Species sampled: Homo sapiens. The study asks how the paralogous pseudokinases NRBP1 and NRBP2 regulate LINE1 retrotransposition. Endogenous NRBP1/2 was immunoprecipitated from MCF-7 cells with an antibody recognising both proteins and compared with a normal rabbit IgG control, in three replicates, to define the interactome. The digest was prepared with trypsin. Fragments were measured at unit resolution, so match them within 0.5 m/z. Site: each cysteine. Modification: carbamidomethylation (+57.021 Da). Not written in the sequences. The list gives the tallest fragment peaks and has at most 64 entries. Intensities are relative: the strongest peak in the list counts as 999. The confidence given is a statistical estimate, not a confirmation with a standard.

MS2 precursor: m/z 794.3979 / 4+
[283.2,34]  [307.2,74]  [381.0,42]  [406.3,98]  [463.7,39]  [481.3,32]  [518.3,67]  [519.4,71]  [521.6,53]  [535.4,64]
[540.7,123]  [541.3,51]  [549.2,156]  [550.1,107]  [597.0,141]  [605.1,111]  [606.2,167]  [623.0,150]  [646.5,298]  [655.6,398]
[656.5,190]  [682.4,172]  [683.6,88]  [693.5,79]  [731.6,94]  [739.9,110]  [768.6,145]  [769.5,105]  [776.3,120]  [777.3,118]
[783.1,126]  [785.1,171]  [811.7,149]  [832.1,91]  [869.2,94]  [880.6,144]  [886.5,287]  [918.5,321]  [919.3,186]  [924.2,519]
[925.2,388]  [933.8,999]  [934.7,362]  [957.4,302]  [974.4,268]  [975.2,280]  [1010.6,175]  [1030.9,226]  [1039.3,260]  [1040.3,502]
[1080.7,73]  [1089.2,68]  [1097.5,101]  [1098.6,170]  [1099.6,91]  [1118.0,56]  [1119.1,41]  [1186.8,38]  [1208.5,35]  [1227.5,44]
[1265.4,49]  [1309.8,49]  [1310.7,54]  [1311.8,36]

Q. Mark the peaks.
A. 283.2 b3-H2O | 307.2 y2 | 406.3 y3 | 519.4 y4 | 521.6 y8++ | 606.2 b11++ | 623.0 y16+++ | 655.6 b12++ | 682.4 y5 or b6 | 811.7 b15++ or y6 | 832.1 y22+++ or b23+++ | 869.2 b16++ | 886.5 b24+++ | 918.5 b17++ | 924.2 b25+++ | 933.8 y16++ | 975.2 b18++ | 1010.6 b27+++ | 1039.3 b19++ | 1089.2 y19++ | 1097.5 b10 | 1098.6 y9 | 1099.6 y9 isotope | 1118.0 b21++ | 1208.5 y10-H2O | 1309.8 b12

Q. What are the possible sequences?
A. GDKYM[Oxidation]ATSQVLVPSKDVLQGTEEYLVCK (0.99)

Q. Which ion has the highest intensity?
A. Peak at m/z 933.8, assigned y16++: the last 16 residues (PSKDVLQGTEEYLVCK), charge 2+.

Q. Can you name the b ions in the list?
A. b10, b11, b12, b16, b17, b18, b19, b21, b24, b25 and b27.

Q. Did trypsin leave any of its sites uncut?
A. The missed-cleavage count is 2, with no cut after K3 and K15.

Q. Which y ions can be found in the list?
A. y2, y3, y4, y8, y9, y16 and y19.